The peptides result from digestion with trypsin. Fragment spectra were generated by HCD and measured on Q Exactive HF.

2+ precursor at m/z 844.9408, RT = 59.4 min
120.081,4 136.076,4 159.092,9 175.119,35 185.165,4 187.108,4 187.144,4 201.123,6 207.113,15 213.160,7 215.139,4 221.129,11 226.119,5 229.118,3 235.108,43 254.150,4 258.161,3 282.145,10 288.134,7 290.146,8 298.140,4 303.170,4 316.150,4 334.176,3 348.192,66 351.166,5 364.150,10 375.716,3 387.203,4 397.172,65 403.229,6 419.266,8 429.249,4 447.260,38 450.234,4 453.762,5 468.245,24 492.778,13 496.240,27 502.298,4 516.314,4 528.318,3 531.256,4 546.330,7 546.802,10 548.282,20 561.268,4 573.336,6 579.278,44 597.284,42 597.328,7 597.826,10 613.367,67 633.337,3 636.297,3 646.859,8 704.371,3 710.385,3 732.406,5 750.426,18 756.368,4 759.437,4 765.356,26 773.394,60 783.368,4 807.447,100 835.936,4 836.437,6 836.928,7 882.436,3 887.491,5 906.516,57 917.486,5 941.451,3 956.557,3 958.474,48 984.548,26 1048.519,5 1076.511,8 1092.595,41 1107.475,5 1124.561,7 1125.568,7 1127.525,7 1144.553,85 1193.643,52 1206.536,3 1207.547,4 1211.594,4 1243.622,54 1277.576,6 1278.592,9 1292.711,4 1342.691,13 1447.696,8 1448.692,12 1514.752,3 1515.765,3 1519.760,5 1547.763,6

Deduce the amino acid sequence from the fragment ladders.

Precursor m/z = 844.9408, charge = 2+, neutral mass = 1687.867 Da.

Starting from water plus a proton (19.018), the y series reads from the C-terminus:
y1 175.119: +156.101 = R
y2 290.146: +115.027 = D
y3 403.229: +113.083 = L/I
y4 516.314: +113.085 = L/I
y5 613.367: +97.053 = P
y6 750.426: +137.059 = H
y7 807.447: +57.021 = G
y8 906.516: +99.069 = V
y9 1092.595: +186.079 = W
y10 1193.643: +101.048 = T
y11 1292.711: +99.068 = V
What remains between the final y ion and the whole peptide (MH+)? 396.16 = a gap that this step does not resolve

b ladder from the N-terminus, baseline proton = 1.007:
b? 282.145: +281.138 = a gap that this step does not resolve
b? 397.172: +115.027 = D
b? 496.240: +99.068 = V
b? 597.284: +101.044 = T
b? 783.368: +186.084 = W
b? 882.436: +99.068 = V
b? 1076.511: +194.075 = a gap consistent with G + H
b? 1514.752: +438.241 = a gap that this step does not resolve
MH+ less water exceeds the last b ion by 156.11, corresponding to R

These steps get as far as [281.138]DVTWVGHPLLDR, leaving the gaps open. Each L may be isoleucine.

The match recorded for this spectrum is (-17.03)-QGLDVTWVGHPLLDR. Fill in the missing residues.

(-17.03)-QGL accounts for the 281.138 gap (calc. 281.138).
The whole peptide comes to 1687.868 Da, against 1687.867 measured.

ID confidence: 0.99
Ion assignments: {"159.092": "immonium W", "175.119": "y1", "201.123": "int VT", "229.118": "int LD", "254.150": "a3", "282.145": "b3", "288.134": "int TW", "290.146": "y2", "298.140": "int DVT-H2O", "316.150": "int DVT", "387.203": "int VTW", "397.172": "b4", "403.229": "y3", "453.762": "y8²⁺", "468.245": "a5", "496.240": "b5", "516.314": "y4", "546.802": "y9²⁺", "579.278": "b6-H2O", "597.284": "b6", "597.328": "y10²⁺", "597.826": "y10²⁺ iso1", "613.367": "y5", "646.859": "y11²⁺", "704.371": "y12²⁺", "750.426": "y6", "765.356": "b7-H2O", "783.368": "b7", "807.447": "y7", "835.936": "precursor-H2O²⁺", "836.437": "precursor-H2O²⁺ iso1", "882.436": "b8", "906.516": "y8", "1048.519": "a10", "1076.511": "b10", "1092.595": "y9", "1193.643": "y10", "1292.711": "y11", "1514.752": "b14", "1515.765": "b14 iso1"}